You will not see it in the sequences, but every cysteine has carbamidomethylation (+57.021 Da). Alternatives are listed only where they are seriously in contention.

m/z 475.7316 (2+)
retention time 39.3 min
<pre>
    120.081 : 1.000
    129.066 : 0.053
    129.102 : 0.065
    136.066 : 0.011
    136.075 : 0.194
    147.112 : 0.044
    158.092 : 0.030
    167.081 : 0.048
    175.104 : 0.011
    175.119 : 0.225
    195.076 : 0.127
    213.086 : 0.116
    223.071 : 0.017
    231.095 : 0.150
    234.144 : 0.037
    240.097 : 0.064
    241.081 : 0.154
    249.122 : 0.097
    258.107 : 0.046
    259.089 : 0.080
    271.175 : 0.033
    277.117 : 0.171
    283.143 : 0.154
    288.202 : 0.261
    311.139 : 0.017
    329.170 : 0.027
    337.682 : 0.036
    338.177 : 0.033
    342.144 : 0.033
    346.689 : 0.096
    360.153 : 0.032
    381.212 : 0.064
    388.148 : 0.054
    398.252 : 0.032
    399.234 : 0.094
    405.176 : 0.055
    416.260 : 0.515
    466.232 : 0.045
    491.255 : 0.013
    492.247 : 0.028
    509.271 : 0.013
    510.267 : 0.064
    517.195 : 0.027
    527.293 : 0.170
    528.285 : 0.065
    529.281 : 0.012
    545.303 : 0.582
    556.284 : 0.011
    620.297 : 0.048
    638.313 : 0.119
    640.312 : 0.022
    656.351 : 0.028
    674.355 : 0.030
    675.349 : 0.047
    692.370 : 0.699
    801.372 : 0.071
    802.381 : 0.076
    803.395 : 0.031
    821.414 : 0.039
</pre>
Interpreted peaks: [(175.119, "y1"), (288.202, "y2"), (416.260, "y3"), (545.303, "y4"), (692.370, "y5"), (346.689, "y5 2+"), (821.414, "y6"), (259.089, "b2"), (158.092, "y1-NH3"), (271.175, "y2-NH3"), (398.252, "y3-H2O"), (399.234, "y3-NH3"), (527.293, "y4-H2O"), (674.355, "y5-H2O"), (675.349, "y5-NH3"), (337.682, "y5-H2O 2+"), (338.177, "y5-NH3 2+"), (803.395, "y6-H2O"), (241.081, "b2-H2O"), (388.148, "b3-H2O"), (517.195, "b4-H2O"), (231.095, "a2"), (240.097, "int(EQ-H2O)"), (249.122, "int(EF-CO)"), (258.107, "int(EQ)"), (277.117, "int(EF)"), (405.176, "int(FEQ)"), (120.081, "immonium F")]
Call: Q[Deamidated]EFEQLR, probability 95%
PTMs: deamidation on Q1 | Elemental formula: C41H63N11O15 | Monoisotopic mass: 949.4505 Da | Mass error: -2.0 ppm | Stretches of unproven order: none

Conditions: Sample origin: Homo sapiens. enzyme=trypsin. Fragmentation was done with HCD.